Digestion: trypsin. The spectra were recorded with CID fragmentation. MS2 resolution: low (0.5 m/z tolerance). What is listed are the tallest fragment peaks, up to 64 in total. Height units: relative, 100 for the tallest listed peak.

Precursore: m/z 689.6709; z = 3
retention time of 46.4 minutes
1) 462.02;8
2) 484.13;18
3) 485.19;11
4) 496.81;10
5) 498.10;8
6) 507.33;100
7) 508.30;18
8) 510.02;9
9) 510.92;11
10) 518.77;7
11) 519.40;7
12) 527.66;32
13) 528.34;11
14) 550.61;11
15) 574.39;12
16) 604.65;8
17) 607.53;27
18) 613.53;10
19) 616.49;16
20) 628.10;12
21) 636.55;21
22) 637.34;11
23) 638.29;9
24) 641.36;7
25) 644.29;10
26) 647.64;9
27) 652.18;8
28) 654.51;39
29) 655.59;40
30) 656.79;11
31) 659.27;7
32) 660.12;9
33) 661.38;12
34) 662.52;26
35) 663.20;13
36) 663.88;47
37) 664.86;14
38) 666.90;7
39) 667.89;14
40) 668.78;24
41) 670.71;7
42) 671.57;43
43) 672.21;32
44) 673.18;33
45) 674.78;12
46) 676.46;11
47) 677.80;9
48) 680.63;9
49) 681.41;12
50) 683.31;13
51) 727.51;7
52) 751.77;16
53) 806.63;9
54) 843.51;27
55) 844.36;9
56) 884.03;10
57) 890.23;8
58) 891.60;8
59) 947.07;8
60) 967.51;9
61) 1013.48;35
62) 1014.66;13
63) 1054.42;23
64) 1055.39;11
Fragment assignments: 616.49 is y5, 673.18 is y6, 1013.48 is y10, 507.33 is y10(2+), 884.03 is y17(2+), 967.51 is b8, 1054.42 is b9, 527.66 is b9(2+), 604.65 is b11(2+), 662.52 is b12(2+), 890.23 is b17(2+), 947.07 is b18(2+), 518.77 is b9-18(2+), 1014.66 is y10 isotope, 1055.39 is b9 isotope
Sequence: (cam)-GWLRDPNASPGDAGEQAIR [60%] or none of these [40%]